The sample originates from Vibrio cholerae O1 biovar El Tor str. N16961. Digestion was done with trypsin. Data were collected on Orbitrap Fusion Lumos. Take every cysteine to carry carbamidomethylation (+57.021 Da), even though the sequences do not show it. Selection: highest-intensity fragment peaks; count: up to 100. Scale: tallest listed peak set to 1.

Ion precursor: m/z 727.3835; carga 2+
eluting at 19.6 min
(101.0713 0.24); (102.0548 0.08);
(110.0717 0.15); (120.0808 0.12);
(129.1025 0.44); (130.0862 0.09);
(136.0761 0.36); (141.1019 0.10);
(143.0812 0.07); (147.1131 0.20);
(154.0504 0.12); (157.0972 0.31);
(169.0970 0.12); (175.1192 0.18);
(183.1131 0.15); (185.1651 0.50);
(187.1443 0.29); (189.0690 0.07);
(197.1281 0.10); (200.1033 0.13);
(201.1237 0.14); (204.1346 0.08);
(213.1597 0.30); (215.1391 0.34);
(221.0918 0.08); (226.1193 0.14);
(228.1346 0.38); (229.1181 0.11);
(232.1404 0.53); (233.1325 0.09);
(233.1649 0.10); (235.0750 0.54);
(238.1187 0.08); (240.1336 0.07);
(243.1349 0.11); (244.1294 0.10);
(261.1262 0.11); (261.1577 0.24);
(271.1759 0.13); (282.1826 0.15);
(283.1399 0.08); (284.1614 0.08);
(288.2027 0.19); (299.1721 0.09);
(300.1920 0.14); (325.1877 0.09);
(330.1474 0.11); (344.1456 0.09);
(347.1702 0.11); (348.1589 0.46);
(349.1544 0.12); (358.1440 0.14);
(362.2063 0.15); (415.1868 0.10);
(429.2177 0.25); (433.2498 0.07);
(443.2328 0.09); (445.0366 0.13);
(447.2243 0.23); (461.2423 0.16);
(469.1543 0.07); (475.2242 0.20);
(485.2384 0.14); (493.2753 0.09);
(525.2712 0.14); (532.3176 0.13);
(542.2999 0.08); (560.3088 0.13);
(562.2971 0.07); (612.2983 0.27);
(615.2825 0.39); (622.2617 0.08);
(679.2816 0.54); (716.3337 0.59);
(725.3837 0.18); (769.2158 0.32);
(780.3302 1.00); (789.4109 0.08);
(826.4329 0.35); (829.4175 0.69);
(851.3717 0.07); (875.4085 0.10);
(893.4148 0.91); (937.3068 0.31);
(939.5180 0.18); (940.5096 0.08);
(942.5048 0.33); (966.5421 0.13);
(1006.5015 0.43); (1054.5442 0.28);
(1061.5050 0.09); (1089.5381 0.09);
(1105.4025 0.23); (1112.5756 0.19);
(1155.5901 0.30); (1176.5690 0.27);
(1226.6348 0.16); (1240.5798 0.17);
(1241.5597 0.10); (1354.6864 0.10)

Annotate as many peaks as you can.
- y1, 147.1131
- y2, 261.1577
- y3, 362.2063
- y4, 525.2712
- y5, 612.2983
- y6, 725.3837
- y7, 826.4329
- y8, 939.5180
- y9, 1054.5442
- y10, 1155.5901
- y11, 1226.6348
- y13, 1354.6864
- b2, 157.0972
- b3, 228.1346
- b4, 299.1721
- y1-NH3, 130.0862
- y2-NH3, 244.1294
- a2, 129.1025
- a4, 271.1759
- GAA internal, 200.1033
- imm. Y, 136.0761

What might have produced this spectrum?
1. VGAATDLTLSYTNK, high, 99%
Further peaks fit a co-eluting peptide: VLSM[Oxidation]ILTGM[Oxidation]GADGR, charge 2, m/z 726.86; its peaks: y1 175.1192, b2 213.1597, y2 232.1404, b3 300.1920, y3 347.1702, y5 475.2242, b5 560.3088, y6 622.2617, y7 679.2816, y8 780.3302, y9 893.4148, y10 1006.5015